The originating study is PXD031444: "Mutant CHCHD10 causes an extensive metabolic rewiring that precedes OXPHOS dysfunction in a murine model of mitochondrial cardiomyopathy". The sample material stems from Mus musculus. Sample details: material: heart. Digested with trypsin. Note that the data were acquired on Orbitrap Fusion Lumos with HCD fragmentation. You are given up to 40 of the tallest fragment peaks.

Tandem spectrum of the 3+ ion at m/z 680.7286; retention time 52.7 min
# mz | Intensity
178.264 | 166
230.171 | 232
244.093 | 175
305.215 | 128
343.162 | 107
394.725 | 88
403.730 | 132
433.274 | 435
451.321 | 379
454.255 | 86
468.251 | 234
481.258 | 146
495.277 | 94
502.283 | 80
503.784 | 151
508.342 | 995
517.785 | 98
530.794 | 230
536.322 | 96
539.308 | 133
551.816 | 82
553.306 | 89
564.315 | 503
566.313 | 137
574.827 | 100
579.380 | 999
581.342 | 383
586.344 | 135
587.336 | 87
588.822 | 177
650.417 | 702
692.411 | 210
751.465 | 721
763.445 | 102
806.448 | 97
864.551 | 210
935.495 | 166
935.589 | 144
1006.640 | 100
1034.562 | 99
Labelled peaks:
ion	m/z
internal-NE	244.093
intact tag	305.215
internal-NEV	343.162
b4-H2O++	394.725
b4++	403.730
y1	451.321
b5++	468.251
y2	508.342
b6++	517.785
b7++	553.306
y3	579.380
b8++	588.822
y4	650.417
b3	692.411
y5	751.465
b4	806.448
y6	864.551
b5	935.495
y7	935.589
b6	1034.562
Possible sequences:
* QMK[TMTpro]NEVAALTAAGK[TMTpro] 99%
Theoretical neutral mass: 2039.1694 Da
Precursor error: -2.7 ppm
Source protein: ATP synthase F(1) complex subunit gamma, mitochondrial (Atp5f1c, Q91VR2)
Protein positions: 113-126
Taxon: Mus musculus